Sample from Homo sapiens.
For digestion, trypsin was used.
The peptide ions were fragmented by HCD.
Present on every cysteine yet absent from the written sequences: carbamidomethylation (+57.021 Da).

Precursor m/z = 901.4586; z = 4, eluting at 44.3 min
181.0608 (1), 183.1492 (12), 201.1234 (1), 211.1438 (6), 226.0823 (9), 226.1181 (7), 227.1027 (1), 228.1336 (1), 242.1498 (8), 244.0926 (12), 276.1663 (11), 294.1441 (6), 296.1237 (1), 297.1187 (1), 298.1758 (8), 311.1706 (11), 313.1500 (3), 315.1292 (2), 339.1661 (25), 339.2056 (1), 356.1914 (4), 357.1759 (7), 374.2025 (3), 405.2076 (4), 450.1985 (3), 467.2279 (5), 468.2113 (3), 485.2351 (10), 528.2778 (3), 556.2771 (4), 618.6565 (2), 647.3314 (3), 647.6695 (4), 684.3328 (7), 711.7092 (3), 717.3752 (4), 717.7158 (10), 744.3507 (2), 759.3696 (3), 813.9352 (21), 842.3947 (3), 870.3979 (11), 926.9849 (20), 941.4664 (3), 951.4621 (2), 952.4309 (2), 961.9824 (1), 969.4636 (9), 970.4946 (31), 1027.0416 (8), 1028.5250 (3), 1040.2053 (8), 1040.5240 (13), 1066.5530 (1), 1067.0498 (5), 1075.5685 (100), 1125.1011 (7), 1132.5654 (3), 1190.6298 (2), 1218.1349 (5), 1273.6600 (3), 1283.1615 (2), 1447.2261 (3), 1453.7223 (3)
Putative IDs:
1. ENLQPQSSGVQGQ[Deamidated]VPISPEPLQRPEMLKEETR: likely
2. ENLQPQSSGVQ[Deamidated]GQVPISPEPLQRPEMLKEETR: long shot
The doubt is over which residue is modified.
From protein: CUE domain-containing protein 2 (CUEDC2, Q9H467)
Observed mass: 3601.805 Da
Peak identities for the first candidate:
ion	m/z
y2	276.17
y3	405.21
y9	1132.57
y13(2+)	813.94
y15(2+)	926.98
y16(2+)	970.49
y16(3+)	647.33
y17(2+)	1027.04
y18(2+)	1075.57
y18(3+)	717.38
y19(2+)	1125.10
y21(2+)	1218.13
y26(2+)	1447.23
y28(3+)	1040.21
b2	244.09
b3	357.18
b4	485.24
y16-17(2+)	961.98
y18-18(2+)	1066.55
y18-17(2+)	1067.05
y22-17(2+)	1273.66
b2-18	226.08
b3-18	339.17
b4-18	467.23
b4-17	468.21
int PI-28	183.15
int IS	201.12
int PI	211.14
int QP	226.12
int PE	227.10
int NL	228.13
int LQ	242.15
int PIS	298.18
int PQS	313.15
int QGQ[Deamidated]	315.13
int NLQ	356.19
y16(3+) isotope	647.67